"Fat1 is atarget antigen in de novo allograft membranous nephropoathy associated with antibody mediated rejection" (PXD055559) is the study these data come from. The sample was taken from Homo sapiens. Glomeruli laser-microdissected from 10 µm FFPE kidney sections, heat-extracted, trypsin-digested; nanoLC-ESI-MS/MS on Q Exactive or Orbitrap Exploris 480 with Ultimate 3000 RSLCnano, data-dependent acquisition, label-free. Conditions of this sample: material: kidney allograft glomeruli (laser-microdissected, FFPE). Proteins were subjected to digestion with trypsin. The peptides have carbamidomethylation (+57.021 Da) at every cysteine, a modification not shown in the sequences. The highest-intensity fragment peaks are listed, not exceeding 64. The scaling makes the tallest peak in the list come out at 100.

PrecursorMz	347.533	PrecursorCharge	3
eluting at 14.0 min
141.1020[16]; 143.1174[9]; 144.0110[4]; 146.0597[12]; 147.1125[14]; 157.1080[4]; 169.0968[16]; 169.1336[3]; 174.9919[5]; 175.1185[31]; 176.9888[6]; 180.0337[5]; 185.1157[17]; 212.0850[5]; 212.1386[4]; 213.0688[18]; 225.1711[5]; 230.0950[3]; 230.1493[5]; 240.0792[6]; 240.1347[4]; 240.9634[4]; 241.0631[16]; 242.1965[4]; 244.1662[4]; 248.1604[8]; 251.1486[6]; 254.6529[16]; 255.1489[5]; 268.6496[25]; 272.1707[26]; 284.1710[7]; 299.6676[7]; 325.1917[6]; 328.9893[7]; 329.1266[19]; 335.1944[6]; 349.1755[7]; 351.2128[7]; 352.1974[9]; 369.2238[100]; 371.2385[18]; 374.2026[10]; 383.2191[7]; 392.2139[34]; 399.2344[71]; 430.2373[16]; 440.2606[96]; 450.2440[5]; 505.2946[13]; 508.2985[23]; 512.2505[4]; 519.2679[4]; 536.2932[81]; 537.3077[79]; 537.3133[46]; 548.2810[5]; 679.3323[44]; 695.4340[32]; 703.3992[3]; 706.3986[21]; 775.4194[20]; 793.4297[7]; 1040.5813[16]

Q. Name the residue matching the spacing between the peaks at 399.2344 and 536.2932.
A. It works out to 137.0588, which fits histidine (H) (residue mass 137.0589).

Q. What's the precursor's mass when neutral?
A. 1039.577 Da, from (m/z − 1.00728) × 3.

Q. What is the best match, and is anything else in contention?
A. RIEHLGSTK
Match confidence: 0.99
Runners-up: none in contention

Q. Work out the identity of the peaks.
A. 147.1125 is y1, 230.1493 is y2-H2O, 242.1965 is a2, 248.1604 is y2, 268.6496 is b4++, 325.1917 is b5++, 335.1944 is y3, 371.2385 is a3, 374.2026 is y4-H2O, 392.2139 is y4, 399.2344 is b3, 505.2946 is y5, 508.2985 is a4, 519.2679 is b4-NH3, 536.2932 is b4, 706.3986 is b6, 775.4194 is b7-H2O, 793.4297 is b7, 1040.5813 is precursor